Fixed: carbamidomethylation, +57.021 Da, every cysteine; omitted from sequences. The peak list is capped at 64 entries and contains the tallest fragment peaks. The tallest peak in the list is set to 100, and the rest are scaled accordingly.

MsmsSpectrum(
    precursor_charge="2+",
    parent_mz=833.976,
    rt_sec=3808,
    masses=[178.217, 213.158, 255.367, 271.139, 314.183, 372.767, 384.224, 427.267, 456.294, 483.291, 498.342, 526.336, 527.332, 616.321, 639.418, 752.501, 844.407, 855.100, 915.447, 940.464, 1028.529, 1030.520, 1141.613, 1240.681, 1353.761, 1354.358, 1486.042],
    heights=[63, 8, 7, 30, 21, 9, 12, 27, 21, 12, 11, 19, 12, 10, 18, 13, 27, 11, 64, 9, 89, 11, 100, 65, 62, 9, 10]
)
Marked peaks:
456.294	y4
616.321	y5 +C
844.407	y7 +NN
915.447	y8 +A
1028.529	y9 +L
1141.613	y10 +I
1240.681	y11 +V
1353.761	y12 +L
314.183	b2 +AK[GG]
427.267	b3 +L
526.336	b4 +V
639.418	b5 +I
752.501	b6 +L
498.342	a4
213.158	int LV
Rank 1: AK[GG]LVILANNCPALR - almost certain
Modifications: a diglycine remnant of ubiquitin on K2 | Calculated monoisotopic mass: 1665.9348 Da | Matched intensity: 74% | Protein: Large ribosomal subunit protein eL30 (RPL30, P62888) | Position in protein: 43-56 | Species: Homo sapiens

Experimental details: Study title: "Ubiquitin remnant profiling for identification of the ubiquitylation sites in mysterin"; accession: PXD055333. Source organism: Homo sapiens. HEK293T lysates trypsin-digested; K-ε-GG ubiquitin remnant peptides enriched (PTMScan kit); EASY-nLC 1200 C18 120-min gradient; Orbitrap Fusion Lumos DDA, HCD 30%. Digestion: trypsin. Tandem mass spectra were obtained on Orbitrap Fusion Lumos by means of HCD fragmentation.